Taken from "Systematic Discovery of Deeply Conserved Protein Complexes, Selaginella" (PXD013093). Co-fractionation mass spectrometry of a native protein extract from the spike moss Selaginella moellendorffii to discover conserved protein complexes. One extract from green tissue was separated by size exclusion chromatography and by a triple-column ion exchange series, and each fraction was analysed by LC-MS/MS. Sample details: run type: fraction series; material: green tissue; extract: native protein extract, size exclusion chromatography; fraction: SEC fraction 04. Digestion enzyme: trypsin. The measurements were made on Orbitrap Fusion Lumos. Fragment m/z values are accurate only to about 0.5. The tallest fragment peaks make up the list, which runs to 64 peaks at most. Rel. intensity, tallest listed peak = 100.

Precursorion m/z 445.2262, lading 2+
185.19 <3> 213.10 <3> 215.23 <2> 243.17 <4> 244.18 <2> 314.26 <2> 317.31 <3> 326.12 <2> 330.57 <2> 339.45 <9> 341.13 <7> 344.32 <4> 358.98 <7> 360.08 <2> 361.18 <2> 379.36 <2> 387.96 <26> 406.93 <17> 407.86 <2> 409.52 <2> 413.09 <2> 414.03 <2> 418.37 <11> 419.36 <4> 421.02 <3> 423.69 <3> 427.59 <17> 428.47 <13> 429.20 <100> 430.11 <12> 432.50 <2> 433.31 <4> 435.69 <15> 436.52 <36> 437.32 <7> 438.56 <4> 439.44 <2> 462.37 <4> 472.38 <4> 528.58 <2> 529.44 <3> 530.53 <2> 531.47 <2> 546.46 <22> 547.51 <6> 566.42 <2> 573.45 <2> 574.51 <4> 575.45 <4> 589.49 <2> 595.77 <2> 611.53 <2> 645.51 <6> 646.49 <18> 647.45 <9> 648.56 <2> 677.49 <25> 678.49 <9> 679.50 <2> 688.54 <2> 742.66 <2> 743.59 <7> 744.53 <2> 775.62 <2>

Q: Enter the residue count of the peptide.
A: The peptide is 8 residues long.

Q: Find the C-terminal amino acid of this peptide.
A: Lysine, symbol K.

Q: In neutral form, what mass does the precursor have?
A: 888.438 Da, the result of (m/z minus 1.00728) times 2.

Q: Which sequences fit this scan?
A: {"DPMQTGLK": "99%"}

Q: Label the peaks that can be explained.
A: {"y3": 317.31, "y4": 418.37, "y5": 546.46, "y6": 677.49, "y6^2": 339.45, "y7^2": 387.96, "b2": 213.10, "b3": 344.32, "b4": 472.38, "b5": 573.45, "b7": 743.59, "y5-17": 529.44, "a2": 185.19, "prec-18^2": 436.52, "y4 isotope": 419.36, "y5 isotope": 547.51, "y6 isotope": 678.49, "b7 isotope": 744.53}